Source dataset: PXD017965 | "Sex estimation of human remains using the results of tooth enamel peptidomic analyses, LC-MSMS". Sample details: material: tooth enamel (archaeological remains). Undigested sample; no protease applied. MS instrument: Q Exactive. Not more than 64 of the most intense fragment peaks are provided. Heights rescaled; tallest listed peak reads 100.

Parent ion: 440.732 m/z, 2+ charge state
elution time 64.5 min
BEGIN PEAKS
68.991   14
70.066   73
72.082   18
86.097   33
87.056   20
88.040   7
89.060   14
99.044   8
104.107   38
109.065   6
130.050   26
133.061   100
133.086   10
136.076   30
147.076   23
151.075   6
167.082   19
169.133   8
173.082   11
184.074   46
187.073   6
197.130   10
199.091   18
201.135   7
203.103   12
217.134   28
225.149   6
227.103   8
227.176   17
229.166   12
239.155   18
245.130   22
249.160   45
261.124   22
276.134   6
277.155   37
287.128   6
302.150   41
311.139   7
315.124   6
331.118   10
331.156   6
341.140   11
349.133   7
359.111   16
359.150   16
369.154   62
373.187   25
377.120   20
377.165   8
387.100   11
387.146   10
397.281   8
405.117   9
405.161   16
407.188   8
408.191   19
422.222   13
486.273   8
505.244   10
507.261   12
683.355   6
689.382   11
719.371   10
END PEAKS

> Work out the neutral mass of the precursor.
It is 879.449 Da, since (m/z − 1.00728) × 2 gives that value.

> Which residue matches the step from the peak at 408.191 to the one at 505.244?
Between the peaks lies a gap of 97.053, matching proline (P), for which the residue mass is 97.053.

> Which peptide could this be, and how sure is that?
#1 LYVPFGAN: 95%

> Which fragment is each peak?
70.066 (imm P), 72.082 (imm V), 86.097 (imm L/I), 87.056 (imm N), 133.061 (y1), 136.076 (imm Y), 187.073 (y2-NH3), 249.160 (a2), 261.124 (y3), 276.134 (internal FGA), 277.155 (b2), 302.150 (internal PFG), 373.187 (internal PFGA), 408.191 (y4), 505.244 (y5), 507.261 (internal YVPF)